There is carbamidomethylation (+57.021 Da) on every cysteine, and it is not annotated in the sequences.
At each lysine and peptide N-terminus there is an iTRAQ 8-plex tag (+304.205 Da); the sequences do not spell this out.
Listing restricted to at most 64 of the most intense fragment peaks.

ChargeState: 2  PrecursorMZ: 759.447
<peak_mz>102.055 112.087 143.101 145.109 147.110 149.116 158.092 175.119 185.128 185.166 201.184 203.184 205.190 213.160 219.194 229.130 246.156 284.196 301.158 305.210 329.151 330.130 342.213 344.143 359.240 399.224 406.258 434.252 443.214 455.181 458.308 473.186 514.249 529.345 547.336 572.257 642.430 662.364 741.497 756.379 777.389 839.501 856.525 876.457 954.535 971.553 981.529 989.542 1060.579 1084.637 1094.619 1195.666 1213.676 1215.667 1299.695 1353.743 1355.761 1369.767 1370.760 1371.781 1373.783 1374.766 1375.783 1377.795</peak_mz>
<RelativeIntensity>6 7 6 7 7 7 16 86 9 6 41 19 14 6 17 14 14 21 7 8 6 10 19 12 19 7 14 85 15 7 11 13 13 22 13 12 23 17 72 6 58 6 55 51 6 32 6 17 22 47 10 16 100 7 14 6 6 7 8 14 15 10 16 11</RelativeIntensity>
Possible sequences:
  EIDDVIAVLAR, probability 99%
Mods: only the fixed ones
Explained intensity: 66%
Cleavages seen: 10 of 10
Source protein: ATP-dependent clp protease ATP-binding subunit (clpC, A0A6B9XNB8)
Protein positions: 198-208
Taxon: Phaeodactylum tricornutum
Precursor neutral mass: 1516.879 Da
Fragment matches: 175.119 -> y1 | 246.156 -> y2 | 359.240 -> y3 | 458.308 -> y4 | 529.345 -> y5 | 642.430 -> y6 | 741.497 -> y7 | 856.525 -> y8 | 971.553 -> y9 | 1084.637 -> y10 | 434.252 -> b1 | 547.336 -> b2 | 662.364 -> b3 | 777.389 -> b4 | 876.457 -> b5 | 989.542 -> b6 | 1060.579 -> b7 | 158.092 -> y1-NH3 | 229.130 -> y2-NH3 | 342.213 -> y3-NH3 | 839.501 -> y8-NH3 | 954.535 -> y9-NH3 | 406.258 -> a1 | 185.128 -> internal IA | 185.166 -> internal VI-CO | 213.160 -> internal VI | 284.196 -> internal VIA | 330.130 -> internal DDV | 344.143 -> internal IDD | 399.224 -> internal DVIA | 443.214 -> internal IDDV | 102.055 -> imm E | 112.087 -> imm R-NH3 | 305.210 -> intact tag

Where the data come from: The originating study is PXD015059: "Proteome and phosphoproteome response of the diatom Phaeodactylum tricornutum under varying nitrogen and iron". The sample originates from Phaeodactylum tricornutum. Sample conditions: material: cells. Digestion protease: trypsin. Instrument: LTQ Orbitrap Velos.